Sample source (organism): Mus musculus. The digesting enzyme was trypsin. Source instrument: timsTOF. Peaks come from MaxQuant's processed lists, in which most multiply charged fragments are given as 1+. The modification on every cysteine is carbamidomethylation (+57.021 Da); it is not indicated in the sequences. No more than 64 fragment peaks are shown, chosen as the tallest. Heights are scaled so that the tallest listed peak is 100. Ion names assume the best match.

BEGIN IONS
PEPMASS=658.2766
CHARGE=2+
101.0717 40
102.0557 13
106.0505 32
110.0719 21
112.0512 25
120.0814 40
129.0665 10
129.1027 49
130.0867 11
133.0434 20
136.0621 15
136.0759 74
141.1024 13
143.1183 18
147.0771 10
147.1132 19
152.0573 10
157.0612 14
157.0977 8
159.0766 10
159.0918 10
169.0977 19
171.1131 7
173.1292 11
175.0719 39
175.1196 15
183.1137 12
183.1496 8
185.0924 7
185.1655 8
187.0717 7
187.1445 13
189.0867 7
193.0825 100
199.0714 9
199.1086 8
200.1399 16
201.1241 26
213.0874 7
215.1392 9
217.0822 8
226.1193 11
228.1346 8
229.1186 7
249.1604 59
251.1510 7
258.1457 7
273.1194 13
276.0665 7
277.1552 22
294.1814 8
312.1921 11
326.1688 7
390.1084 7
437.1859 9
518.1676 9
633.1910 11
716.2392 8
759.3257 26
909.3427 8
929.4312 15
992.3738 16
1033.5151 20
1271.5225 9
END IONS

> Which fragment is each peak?
- Imm-Q, 101.0717
- y1+, 106.0505
- Imm-C(cam), 133.0434
- Imm-Y, 136.0759
- y2-H2O+, 175.0719
- y2+, 193.0825
- a2+, 249.1604
- b2+, 277.1552
- int. CDN, 390.1084
- b3+, 437.1859
- int. CDNQ, 518.1676
- b7+, 909.3427
- b8-H2O+, 992.3738

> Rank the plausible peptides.
YICDNQDTISS
Probability: 0.99
Alternative assignments: none found

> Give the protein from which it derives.
Albumin (ALB, P02769, Bos taurus), residues 286 to 296.

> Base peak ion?
The peak at m/z 193.0825 comes from y2+, that is, the last 2 residues (SS), charge 1+.

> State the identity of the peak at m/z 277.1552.
The peak at m/z 277.1552 comes from b2+, that is, the first 2 residues (YI), charge 1+.

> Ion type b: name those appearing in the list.
b2, b3 and b7.